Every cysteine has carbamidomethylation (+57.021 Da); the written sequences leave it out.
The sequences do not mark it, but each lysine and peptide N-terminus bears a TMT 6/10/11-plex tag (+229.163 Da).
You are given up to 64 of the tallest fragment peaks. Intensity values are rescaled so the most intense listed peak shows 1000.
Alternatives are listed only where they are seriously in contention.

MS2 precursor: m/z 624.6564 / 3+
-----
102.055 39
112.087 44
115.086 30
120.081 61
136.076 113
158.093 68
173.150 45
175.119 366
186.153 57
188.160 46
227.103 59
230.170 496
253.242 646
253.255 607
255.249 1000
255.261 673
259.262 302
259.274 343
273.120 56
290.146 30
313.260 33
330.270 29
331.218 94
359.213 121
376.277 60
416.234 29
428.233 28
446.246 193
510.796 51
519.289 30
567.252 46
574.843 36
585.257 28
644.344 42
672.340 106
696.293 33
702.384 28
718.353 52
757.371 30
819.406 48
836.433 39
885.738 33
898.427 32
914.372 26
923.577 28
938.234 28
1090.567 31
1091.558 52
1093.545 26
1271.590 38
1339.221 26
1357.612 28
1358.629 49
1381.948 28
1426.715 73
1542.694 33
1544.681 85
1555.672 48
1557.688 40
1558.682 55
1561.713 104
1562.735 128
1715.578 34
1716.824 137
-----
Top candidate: ESPEFKENYDR
Assignment confidence: 99%
Modifications: only the fixed ones
Mass error: +0.4 ppm
Bond coverage: 8 of 10
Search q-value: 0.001
Source protein: methylcrotonoyl-CoA carboxylase (MGAL_10B089608, A0A8B6HAN5)
Residues: 40-50
Taxon: Mytilus galloprovincialis
Measured neutral mass: 1870.947 Da
Order taken from the database: P3-E4, N8-Y9
What each peak is: 175.119 y1 | 290.146 y2 | 567.252 y4 | 696.293 y5 | 1426.715 y9 | 757.371 y10^2 | 359.213 b1 | 446.246 b2 | 672.340 b4 | 819.406 b5 | 158.093 y1-17 | 273.120 y2-17 | 428.233 b2-18 | 331.218 a1 | 644.344 a4 | 102.055 imm E | 112.087 imm R-17 | 120.081 imm F | 136.076 imm Y | 230.170 tag ion

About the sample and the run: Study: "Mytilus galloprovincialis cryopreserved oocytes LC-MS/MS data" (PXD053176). The material is from Mytilus galloprovincialis. Experimental condition: material: oocytes; multiplexed conditions: seawater control, DMSO 1.5 M, ethylene glycol 1.5 M, each cryoprotectant with flash freezing or monitored slow freezing; fraction: 2. The protease used was trypsin. Mass spectrometer used: LTQ Orbitrap Elite.